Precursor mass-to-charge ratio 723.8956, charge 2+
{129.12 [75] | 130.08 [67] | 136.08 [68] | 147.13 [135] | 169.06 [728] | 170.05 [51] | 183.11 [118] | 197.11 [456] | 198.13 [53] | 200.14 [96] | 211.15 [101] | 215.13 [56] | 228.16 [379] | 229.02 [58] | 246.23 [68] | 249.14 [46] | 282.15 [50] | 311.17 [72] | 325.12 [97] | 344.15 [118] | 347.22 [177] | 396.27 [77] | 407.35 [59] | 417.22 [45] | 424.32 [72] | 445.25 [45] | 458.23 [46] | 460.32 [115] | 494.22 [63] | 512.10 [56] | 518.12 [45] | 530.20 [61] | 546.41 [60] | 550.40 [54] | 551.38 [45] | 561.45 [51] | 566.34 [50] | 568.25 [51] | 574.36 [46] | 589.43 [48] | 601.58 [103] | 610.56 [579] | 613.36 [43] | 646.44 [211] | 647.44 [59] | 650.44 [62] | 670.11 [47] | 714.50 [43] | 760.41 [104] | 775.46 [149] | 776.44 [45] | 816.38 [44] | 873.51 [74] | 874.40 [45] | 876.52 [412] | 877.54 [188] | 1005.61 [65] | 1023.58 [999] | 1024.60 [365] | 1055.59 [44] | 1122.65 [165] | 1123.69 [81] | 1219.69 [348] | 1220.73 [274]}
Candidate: INPVFTEGEITVK - very high, 99%
Modifications: none
Explained intensity: 64%
Backbone bonds with an ion: 11 of 12
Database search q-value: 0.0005
Stretches of unproven order: I1-N2
Marked peaks:
y1-H2O	129.12
y1	147.13
a2	200.14
b2-NH3	211.15
b2	228.16
y2	246.23
b3	325.12
y3	347.22
a4	396.27
b4-NH3	407.35
b4	424.32
y4	460.32
y5	589.43
y11-H2O²⁺	601.58
y11²⁺	610.56
y6	646.44
y6 isotope	647.44
y7	775.46
y7 isotope	776.44
y8	876.52
y8 isotope	877.54
y9-H2O	1005.61
y9	1023.58
y9 isotope	1024.60
y10	1122.65
y10 isotope	1123.69
y11	1219.69
y11 isotope	1220.73

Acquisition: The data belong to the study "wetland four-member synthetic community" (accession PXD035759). Digested with trypsin. These are HCD spectra acquired on LTQ Orbitrap Elite. Expect fragment mass errors of up to 0.5 m/z.